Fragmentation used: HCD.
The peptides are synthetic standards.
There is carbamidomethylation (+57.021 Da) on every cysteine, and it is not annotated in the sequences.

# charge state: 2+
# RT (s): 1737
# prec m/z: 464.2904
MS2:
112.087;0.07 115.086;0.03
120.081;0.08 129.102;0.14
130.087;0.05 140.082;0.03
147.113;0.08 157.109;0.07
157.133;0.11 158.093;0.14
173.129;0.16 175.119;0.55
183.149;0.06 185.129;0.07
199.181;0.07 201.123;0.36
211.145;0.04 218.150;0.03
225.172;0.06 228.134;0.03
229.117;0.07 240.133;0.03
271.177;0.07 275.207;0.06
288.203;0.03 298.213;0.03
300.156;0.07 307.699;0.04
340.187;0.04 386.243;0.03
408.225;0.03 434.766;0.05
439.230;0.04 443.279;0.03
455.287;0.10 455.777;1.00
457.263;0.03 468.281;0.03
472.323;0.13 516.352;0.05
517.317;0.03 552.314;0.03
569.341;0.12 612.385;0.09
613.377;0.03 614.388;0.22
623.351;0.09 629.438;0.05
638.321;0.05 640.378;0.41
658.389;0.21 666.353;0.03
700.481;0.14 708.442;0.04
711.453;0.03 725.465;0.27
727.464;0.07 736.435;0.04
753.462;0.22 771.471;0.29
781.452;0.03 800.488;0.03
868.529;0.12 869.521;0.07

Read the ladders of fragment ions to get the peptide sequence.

The 2+ precursor ion, m/z 464.2904, has neutral mass 926.566 Da.

y series, read from the C-terminus, beginning at water plus a proton (19.018):
y1 175.119: +156.101 = R
y2 288.203: +113.084 = L/I
y4 472.323: +184.120 = possibly A + L/I (order not shown)
y ion 658.389: +186.066 = possibly W, or A + D, or E + G (order not shown)
y ion 771.471: +113.082 = L/I
The last y ion falls 156.10 short of MH+, which corresponds to R

b series read N-terminus first; origin at a proton (1.007):
b ion 569.341: +568.334 = a gap of unknown composition
b ion 640.378: +71.037 = A
b ion 753.462: +113.084 = L/I
Gap from the last b ion to MH+ - H2O: 156.10 = R

b 569.341 plus y 472.323 differs from the neutral mass plus two protons by 113.08 = L/I

So far the sequence reads RL<186.066>LALR, with masses in place of the unread parts. L is written for L/I.

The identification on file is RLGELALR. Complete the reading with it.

186.066: GE, 186.064 by calculation
Whole peptide: calculated 926.566 Da, measured 926.566.

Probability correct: 99%
Assignments:
- y1, 175.12
- y2, 288.20
- y4, 472.32
- y6, 658.39
- y7, 771.47
- y7^2+, 386.24
- b5, 569.34
- b6, 640.38
- b7, 753.46
- y1-H2O, 157.11
- y1-NH3, 158.09
- y2-NH3, 271.18
- b4-NH3, 439.23
- b5-NH3, 552.31
- b6-NH3, 623.35
- b7-NH3, 736.44
- a6, 612.39
- a7, 725.47
- p-H2O^2+, 455.29
- p-NH3^2+, 455.78
- int LA-CO, 157.13
- int LA, 185.13
- int LAL, 298.21
- int LGE, 300.16
- imm. R-NH3, 112.09